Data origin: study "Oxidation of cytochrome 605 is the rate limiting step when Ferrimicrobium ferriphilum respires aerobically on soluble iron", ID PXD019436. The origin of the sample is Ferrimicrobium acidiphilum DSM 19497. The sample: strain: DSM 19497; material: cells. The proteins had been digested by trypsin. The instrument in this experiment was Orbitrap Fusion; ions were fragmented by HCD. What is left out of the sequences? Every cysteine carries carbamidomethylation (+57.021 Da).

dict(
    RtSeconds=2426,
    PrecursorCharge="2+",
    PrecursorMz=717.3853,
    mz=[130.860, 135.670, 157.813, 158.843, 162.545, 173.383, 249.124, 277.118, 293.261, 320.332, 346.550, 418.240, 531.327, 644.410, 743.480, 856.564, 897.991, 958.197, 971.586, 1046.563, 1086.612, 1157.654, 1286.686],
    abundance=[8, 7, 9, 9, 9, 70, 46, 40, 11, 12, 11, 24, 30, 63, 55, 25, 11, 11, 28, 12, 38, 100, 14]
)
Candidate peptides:
- FEADDLVLLSGVR [99%]
PTMs: none
Elemental formula: C64H104N16O21
Protein: Chorismate synthase (aroC, A0A0D8FU65)
Interpreted peaks:
418.240: y4
531.327: y5
644.410: y6
743.480: y7
856.564: y8
971.586: y9
1086.612: y10
1157.654: y11
1286.686: y12
277.118: b2
249.124: a2